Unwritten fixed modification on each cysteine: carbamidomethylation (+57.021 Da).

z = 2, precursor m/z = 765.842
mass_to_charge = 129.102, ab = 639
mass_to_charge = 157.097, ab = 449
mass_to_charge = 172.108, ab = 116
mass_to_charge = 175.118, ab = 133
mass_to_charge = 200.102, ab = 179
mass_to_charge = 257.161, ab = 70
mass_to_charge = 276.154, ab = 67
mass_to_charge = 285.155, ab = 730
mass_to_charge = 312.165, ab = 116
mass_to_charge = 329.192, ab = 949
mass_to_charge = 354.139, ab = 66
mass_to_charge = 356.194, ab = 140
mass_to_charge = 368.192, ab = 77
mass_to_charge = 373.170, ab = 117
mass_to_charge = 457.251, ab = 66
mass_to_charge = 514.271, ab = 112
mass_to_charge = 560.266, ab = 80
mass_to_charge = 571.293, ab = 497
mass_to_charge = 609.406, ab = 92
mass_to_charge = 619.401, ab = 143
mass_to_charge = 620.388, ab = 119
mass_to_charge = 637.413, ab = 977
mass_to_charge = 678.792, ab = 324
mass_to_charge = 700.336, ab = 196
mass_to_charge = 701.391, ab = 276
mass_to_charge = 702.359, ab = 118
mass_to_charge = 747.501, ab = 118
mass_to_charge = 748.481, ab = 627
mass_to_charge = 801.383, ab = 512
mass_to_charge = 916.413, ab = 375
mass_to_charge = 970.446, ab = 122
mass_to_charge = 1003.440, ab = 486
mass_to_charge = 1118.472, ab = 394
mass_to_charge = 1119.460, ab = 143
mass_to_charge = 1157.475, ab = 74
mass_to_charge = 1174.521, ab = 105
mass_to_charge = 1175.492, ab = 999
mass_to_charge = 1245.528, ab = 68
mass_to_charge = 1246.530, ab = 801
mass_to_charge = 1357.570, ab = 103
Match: GVQAGN[Deamidated]SDTEGGQPGR
Conf.: 0.99
Other contenders: none
Chemical formula: C59H95N21O27
Calculated mass: 1529.6706 Da
Share of listed intensity explained: 72%
Cleavages seen: 13 of 15
Source protein: Apoptotic chromatin condensation inducer in the nucleus (Acin1, Q9JIX8)
Organism: Mus musculus
Residues whose order the peaks leave open: G1-V2, P14-G15
Labelled peaks:
mz,ion
129.102,a2
157.097,b2
172.108,int(QA-CO)
175.118,y1
200.102,int(QA)
257.161,a3
285.155,b3
312.165,y3-NH3
329.192,y3
356.194,b4
457.251,y4
514.271,y5
571.293,y6
678.792,y14-H2O(2+)
700.336,y7
801.383,y8
916.413,y9
1003.440,y10
1118.472,y11
1157.475,y12-H2O
1175.492,y12
1246.530,y13
1357.570,y14-NH3

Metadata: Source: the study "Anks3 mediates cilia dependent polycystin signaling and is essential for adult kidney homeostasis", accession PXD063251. The sample is from Mus musculus. Sample conditions: strain: Pkd1 flox/flox; Pax8rtTA; TetOCre; material: primary kidney cell culture; extract: anti-Anks3 immunoprecipitate, 75 kDa gel band. The digesting enzyme was trypsin. Mass spectrometer: Q Exactive Plus.